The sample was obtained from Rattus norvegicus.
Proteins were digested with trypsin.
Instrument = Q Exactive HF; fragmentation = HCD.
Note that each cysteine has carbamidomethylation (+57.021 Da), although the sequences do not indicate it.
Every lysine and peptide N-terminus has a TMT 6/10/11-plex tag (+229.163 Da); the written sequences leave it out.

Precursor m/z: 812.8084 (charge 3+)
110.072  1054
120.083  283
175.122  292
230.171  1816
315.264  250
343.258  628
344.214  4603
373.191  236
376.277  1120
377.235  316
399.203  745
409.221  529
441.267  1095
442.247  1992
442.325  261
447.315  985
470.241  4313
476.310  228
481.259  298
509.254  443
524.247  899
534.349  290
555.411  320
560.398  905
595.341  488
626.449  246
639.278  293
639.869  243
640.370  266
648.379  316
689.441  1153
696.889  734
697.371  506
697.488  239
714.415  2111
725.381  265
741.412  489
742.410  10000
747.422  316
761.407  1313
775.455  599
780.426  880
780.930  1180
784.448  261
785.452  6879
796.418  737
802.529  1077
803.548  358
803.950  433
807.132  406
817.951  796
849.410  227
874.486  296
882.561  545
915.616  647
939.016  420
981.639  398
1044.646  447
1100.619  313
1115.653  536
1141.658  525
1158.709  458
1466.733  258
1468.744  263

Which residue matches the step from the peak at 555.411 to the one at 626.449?
The distance between the peaks is 71.038, which fits the residue mass of alanine (A), 71.037.

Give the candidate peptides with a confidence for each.
IVLAAAGGVCHNELLELAK
Reliability: 0.99
Other possibilities: -

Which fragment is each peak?
230.171 (cleaved tag) | 761.407 (b13²⁺) | 689.441 (y4) | 376.277 (y1) | 802.529 (y5) | 110.072 (immonium H) | 447.315 (y2) | 560.398 (y3) | 817.951 (b14²⁺) | 696.889 (b12²⁺) | 915.616 (y6) | 343.258 (b1) | 882.561 (b8) | 1141.658 (b10) | 1158.709 (y8) | 1044.646 (y7) | 939.016 (b16²⁺) | 807.132 (p-NH3³⁺) | 981.639 (b9) | 555.411 (b3) | 648.379 (y9²⁺) | 874.486 (b15²⁺) | 640.370 (b11²⁺ M+1) | 442.325 (b2) | 315.264 (a1) | 626.449 (b4) | 639.869 (b11²⁺) | 697.488 (b5)

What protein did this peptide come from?
Mitochondrial-processing peptidase subunit beta (Pmpcb, Q03346), residues 239 to 257.

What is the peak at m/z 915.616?
m/z 915.616 corresponds to y6, i.e. the last 6 residues (LLELAK), charge 1+.